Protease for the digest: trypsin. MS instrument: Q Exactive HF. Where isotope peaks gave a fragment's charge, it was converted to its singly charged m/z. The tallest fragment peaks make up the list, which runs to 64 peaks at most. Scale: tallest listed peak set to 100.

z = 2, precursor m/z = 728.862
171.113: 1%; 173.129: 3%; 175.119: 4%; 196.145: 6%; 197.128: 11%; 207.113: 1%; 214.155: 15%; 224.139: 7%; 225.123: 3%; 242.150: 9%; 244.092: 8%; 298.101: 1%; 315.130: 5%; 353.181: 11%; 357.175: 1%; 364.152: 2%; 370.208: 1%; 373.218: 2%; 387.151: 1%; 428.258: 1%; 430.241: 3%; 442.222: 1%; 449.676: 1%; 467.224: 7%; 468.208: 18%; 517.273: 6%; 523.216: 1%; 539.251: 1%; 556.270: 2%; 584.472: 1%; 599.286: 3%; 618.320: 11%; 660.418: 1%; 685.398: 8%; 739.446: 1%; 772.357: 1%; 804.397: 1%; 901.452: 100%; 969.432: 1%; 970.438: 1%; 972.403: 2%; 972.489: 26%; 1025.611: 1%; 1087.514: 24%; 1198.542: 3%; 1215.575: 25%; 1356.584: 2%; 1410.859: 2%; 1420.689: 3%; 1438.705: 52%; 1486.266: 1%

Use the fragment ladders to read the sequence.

Converting the precursor at m/z 728.862 (2+) to neutral mass gives 1455.709 Da.

y series, read from the C-terminus, beginning at water plus a proton (19.018):
y1 175.119: +156.101 = R
y3 373.218: +198.099 = tentatively P + T, order unknown
y4 430.241: +57.023 = G
y5 517.273: +87.032 = S
y6 618.320: +101.047 = T
y7 804.397: +186.077 = W
y8 901.452: +97.055 = P
y9 972.489: +71.037 = A
y10 1087.514: +115.025 = D
y11 1215.575: +128.061 = Q
From the final y ion to the whole peptide (MH+): 241.14 = tentatively L/I + Q, order unknown

Reading from the N-terminal end, the b series starts at a proton (1.007):
b2 242.150: +241.143 = tentatively L/I + Q, order unknown
b3 370.208: +128.058 = Q
b? 556.270: +186.062 = tentatively W, or A + D, or E + G, order unknown

From these steps alone: <241.143>QDAPWTSG<198.099>R.

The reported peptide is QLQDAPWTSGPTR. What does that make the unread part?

241.143: QL, 241.143 by calculation
198.099: PT, 198.100 by calculation
The peptide's calculated mass is 1455.711 Da.

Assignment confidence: 0.99
Assigned peaks: 175.119: y1 | 214.155: a2 | 224.139: b2-H2O | 225.123: b2-NH3 | 242.150: b2 | 244.092: int(QD) | 315.130: int(QDA) | 353.181: b3-NH3 | 357.175: int(LQD) | 370.208: b3 | 373.218: y3 | 430.241: y4 | 442.222: y8-H2O^2 | 467.224: b4-H2O | 468.208: b4-NH3 | 517.273: y5 | 539.251: b5-NH3 | 556.270: b5 | 599.286: y11-H2O^2 | 618.320: y6 | 804.397: y7 | 901.452: y8 | 972.489: y9 | 1087.514: y10 | 1198.542: y11-NH3 | 1215.575: y11